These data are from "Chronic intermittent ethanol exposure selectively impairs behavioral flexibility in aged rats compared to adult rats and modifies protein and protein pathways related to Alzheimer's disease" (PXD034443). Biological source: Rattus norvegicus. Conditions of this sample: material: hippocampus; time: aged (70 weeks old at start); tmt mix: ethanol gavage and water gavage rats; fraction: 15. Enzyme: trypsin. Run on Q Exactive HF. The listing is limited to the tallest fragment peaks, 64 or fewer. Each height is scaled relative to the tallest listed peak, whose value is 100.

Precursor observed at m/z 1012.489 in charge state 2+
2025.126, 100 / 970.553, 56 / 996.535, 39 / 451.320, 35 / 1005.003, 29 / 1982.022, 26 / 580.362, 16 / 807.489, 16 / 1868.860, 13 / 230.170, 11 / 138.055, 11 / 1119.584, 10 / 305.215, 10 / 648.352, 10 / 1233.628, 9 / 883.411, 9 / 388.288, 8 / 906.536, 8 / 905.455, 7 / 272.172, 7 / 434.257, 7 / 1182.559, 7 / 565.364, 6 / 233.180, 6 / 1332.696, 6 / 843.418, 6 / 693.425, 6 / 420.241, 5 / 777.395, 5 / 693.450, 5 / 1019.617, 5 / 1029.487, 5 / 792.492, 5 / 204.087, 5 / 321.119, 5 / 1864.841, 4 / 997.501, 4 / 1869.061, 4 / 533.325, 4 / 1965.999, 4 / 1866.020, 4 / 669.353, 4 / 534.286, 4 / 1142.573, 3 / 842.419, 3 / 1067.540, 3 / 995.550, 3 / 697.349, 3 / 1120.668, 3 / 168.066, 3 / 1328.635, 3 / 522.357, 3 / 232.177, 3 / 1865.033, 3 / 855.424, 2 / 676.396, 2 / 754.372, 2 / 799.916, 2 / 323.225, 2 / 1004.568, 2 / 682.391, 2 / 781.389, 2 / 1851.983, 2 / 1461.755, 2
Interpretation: [TMTpro]-DNYGELADC[Carbamidomethyl]C[Carbamidomethyl]AK[TMTpro], highly likely
Calculated monoisotopic mass: 2022.9636 Da
Protein match: Albumin (Alb, P02770)
Species: Rattus norvegicus
Peak assignments: 451.320: y1, 522.357: y2, 682.391: y3, 842.419: y4, 420.241: b1, 534.286: b2, 697.349: b3, 754.372: b4, 883.411: b5, 1067.540: b7, 1182.559: b8, 669.353: a3, 305.215: tag ion